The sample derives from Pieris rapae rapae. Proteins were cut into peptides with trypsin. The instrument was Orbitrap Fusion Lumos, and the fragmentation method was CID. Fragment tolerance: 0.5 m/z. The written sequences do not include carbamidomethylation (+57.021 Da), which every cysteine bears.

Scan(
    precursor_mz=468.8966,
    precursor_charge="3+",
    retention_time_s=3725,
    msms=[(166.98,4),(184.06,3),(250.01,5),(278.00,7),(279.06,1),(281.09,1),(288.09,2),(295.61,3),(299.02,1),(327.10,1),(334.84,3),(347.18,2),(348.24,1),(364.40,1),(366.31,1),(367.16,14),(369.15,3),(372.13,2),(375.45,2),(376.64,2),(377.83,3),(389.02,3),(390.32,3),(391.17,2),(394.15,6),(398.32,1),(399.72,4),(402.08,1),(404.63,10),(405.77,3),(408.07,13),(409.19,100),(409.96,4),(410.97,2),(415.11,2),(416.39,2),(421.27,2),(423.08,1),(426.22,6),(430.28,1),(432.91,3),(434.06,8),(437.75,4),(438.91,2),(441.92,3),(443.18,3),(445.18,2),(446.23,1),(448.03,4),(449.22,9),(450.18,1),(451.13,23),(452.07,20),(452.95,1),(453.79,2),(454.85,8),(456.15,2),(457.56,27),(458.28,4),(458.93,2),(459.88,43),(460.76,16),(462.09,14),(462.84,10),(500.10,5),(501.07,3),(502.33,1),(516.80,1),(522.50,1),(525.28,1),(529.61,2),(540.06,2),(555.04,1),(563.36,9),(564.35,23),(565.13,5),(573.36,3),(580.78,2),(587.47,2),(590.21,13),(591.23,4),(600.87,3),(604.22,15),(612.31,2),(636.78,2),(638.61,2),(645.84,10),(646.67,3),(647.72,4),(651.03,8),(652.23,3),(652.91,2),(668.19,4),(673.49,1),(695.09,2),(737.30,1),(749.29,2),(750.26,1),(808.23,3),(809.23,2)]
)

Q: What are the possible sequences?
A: NYKFDFQDSIK
Reliability: 99%

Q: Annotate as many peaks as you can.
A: 250.01 a2, 278.00 b2, 408.07 b6++, 462.09 y4, 564.35 y9++ or b9-H2O++, 590.21 y5, 591.23 y5 13C, 645.84 y10++, 668.19 b5

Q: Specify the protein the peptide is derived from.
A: Peptidase S1 domain-containing protein (PIBRA_LOCUS12789, A0A9P0TWU4, Pieris brassicae), residues 155 to 165 (other genes whose proteins hold it: 2).

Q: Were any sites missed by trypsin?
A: Yes; the enzyme missed 1, after K3.

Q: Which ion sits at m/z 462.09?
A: mz=462.09; ion=y4; description=the last 4 residues (DSIK), charge 1+

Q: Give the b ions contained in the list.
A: b2, b5 and b6.